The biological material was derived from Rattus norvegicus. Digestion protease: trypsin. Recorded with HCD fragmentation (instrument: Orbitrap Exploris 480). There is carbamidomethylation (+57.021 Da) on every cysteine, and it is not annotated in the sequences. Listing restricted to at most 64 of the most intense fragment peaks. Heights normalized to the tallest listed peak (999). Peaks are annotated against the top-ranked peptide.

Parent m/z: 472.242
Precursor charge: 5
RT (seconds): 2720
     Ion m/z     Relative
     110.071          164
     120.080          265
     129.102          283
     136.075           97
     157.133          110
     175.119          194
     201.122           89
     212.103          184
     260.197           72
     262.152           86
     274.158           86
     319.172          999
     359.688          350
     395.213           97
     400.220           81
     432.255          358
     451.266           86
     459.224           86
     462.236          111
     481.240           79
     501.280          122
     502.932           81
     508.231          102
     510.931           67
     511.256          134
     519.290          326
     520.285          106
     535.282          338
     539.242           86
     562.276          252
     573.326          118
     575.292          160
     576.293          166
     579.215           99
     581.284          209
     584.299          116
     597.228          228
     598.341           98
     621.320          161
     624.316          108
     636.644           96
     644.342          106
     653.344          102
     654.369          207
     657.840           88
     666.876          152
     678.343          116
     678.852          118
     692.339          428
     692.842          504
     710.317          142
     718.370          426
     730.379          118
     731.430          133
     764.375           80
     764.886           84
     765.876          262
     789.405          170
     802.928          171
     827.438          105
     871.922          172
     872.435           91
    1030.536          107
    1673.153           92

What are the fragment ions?
175.119 y1 +R, 262.152 y2 +S, 319.172 y3 +G, 432.255 y4 +L, 519.290 y5 +S, 730.379 y8 +GGP, 827.438 y9 +P, 653.344 y13++, 597.228 b6, 710.317 b7 +I, 575.292 b11++, 692.339 b13++ +PH, 765.876 b14++ +F, 562.276 b16+++ +PG, 581.284 b17+++ +G, 501.280 y5-H2O, 598.341 y6-H2O, 644.342 y13-H2O++, 579.215 b6-H2O, 201.122 internal SL, 212.103 internal PGG, 576.293 internal PPHFP, 110.071 imm H, 120.080 imm F, 692.842 b13++ iso1

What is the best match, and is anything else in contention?
TDHGADIVSRPPHFPGGPSLGSR
Confidence in the match: confident

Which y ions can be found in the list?
y1, y2, y3, y4, y5, y8, y9 and y13.

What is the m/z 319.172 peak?
For m/z 319.172, the assignment is y3: the last 3 residues (GSR), charge 1+.

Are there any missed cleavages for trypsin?
Missed sites: 0.